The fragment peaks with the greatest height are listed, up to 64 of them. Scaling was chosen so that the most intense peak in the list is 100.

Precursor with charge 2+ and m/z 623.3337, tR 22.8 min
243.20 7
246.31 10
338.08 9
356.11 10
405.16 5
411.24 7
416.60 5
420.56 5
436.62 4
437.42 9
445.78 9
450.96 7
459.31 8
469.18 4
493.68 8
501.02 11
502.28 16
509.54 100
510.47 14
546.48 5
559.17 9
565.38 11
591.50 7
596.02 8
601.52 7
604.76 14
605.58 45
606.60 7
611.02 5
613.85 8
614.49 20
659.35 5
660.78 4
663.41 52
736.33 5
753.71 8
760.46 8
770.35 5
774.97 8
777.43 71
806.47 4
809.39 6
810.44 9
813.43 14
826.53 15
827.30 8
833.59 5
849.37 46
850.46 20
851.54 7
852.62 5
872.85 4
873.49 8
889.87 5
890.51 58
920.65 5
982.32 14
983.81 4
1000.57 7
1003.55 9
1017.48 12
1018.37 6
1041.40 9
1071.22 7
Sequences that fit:
#1 ELILNGM[Oxidation]NVAR | 99%
Modifications: oxidation on M7; Matched intensity: 36%; Bonds covered: 7 of 10; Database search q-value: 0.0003; Species: Acetobacterium wieringae; Order not shown by the fragments: G6-M7, N8-V9, A10-R11
Ion assignments:
* 243.20 = b2
* 246.31 = y2
* 445.78 = y8(2+)
* 459.31 = y4
* 502.28 = y9(2+)
* 559.17 = y10(2+)
* 565.38 = b5-18
* 614.49 = parent-18(2+)
* 663.41 = y6
* 760.46 = y7-17
* 770.35 = b7-17
* 777.43 = y7
* 873.49 = y8-17 or a8
* 890.51 = y8
* 1000.57 = b9
* 1003.55 = y9

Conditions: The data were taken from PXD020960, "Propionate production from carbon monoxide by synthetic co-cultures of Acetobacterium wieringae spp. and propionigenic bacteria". Species listed for the study: Acetobacterium wieringae and Anaerotignum neopropionicum DSM 3847. Recorded for this sample: strain: Acetobacterium wieringae strain JM + Anaerotignum neopropionicum DSM 3847; material: cell pellet; treatment: carbon monoxide with 20 mM acetate; medium: basal medium with 1 mM formate, 0.1 g/L yeast extract, 20 mM acetate, CO/N2/CO2 (50:30:20) headspace; time: day 4; extract: SDS lysate, in-gel trypsin digest; fraction: gel slice 1. Peptides were produced with trypsin as the protease. Mass spectrometer: LTQ Orbitrap. Fragmentation method: CID. The fragment scans are low resolution (about ±0.5 m/z).